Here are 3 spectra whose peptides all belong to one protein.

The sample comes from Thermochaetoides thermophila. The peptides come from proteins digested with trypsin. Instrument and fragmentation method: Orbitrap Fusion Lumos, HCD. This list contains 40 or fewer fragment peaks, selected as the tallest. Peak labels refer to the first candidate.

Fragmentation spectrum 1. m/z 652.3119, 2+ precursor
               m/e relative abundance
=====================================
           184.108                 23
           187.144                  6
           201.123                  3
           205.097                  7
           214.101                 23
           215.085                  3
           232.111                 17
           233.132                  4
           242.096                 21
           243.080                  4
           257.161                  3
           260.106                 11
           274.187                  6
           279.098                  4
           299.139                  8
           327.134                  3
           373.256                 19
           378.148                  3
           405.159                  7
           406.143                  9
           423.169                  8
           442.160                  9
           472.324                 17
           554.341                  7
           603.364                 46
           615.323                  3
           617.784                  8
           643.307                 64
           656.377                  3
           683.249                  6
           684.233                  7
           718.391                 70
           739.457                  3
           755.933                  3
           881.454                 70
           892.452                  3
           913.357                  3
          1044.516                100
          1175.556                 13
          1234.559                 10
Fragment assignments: 232.111 [a2]; 242.096 [b2-H2O]; 243.080 [b2-NH3]; 257.161 [y2-NH3]; 260.106 [b2]; 274.187 [y2]; 279.098 [int YD]; 299.139 [int YY-CO]; 327.134 [int YY]; 373.256 [y3]; 405.159 [b3-H2O]; 406.143 [b3-NH3]; 423.169 [b3]; 442.160 [int YYD]; 472.324 [y4]; 603.364 [y5]; 643.307 [precursor-H2O++]; 683.249 [b5-H2O]; 684.233 [b5-NH3]; 718.391 [y6]; 881.454 [y7]; 913.357 [b7-H2O]; 1044.516 [y8]; 1175.556 [y9]
Proposed peptide: QMYYDMVVVR 0.99

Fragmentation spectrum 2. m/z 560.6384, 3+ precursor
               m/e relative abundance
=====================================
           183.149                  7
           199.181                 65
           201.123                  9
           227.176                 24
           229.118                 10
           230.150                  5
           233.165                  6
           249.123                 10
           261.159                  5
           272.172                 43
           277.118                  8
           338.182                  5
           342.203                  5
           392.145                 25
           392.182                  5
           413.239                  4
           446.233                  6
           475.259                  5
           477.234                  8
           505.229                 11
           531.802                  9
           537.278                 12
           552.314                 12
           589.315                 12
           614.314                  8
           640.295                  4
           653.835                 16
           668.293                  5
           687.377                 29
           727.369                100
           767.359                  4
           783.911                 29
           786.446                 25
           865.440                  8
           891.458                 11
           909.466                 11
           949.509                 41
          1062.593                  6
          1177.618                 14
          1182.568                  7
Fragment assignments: 199.181 [a2]; 201.123 [int DI-CO]; 227.176 [b2]; 229.118 [int DI]; 233.165 [int LF-CO]; 249.123 [int FE-CO]; 261.159 [int LF]; 272.172 [y2]; 277.118 [int FE]; 392.145 [int FED]; 392.182 [int DIY]; 475.259 [y8++]; 505.229 [int LFED]; 531.802 [y9++]; 552.314 [b9-H2O++]; 589.315 [y10++]; 653.835 [y11++]; 687.377 [y6]; 727.369 [y12++]; 783.911 [y13++]; 786.446 [y7]; 949.509 [y8]; 1062.593 [y9]; 1177.618 [y10]
Proposed peptide: ILFEDIYVKGTEPR 0.99

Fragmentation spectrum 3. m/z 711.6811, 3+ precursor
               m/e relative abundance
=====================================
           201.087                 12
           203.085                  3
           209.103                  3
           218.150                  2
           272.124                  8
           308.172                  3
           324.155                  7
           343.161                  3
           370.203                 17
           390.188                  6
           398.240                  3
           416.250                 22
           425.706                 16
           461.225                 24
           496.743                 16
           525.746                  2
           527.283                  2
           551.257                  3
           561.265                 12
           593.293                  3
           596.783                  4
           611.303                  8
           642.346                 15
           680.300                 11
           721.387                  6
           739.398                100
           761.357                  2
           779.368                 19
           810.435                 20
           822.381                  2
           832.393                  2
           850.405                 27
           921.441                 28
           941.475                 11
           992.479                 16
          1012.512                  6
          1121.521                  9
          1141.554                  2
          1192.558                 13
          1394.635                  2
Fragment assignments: 201.087 [int AE]; 203.085 [int AM]; 209.103 [b2]; 218.150 [y2]; 272.124 [int AAE]; 308.172 [b3]; 324.155 [int PPE]; 343.161 [int VNE]; 370.203 [y7++]; 390.188 [b7++]; 398.240 [y4-H2O]; 416.250 [y4]; 425.706 [b8++]; 461.225 [b9++]; 496.743 [b10++]; 527.283 [y5-H2O]; 551.257 [b5]; 561.265 [b11++]; 593.293 [int PPEPTA]; 596.783 [b12++]; 642.346 [y6]; 680.300 [b6]; 721.387 [y7-H2O]; 739.398 [y7]; 761.357 [b7-H2O]; 779.368 [b7]; 810.435 [y8]; 832.393 [b8-H2O]; 850.405 [b8]; 921.441 [b9]; 941.475 [y9]; 992.479 [b10]; 1012.512 [y10]; 1121.521 [b11]; 1141.554 [y11]; 1192.558 [b12]; 1394.635 [b14]
Proposed peptide: AHVNEEVAAAEAMAPPEPTAK 0.99

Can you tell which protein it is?
Pyruvate dehydrogenase E1 component subunit alpha, mitochondrial (CTHT_0069820, G0SHF3, Chaetomium thermophilum).

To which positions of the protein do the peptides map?
QMYYDMVVVR (82-91), AHVNEEVAAAEAMAPPEPTAK (363-383), ILFEDIYVKGTEPR (384-397).

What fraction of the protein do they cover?
11% of the protein: 45 of 411 residues.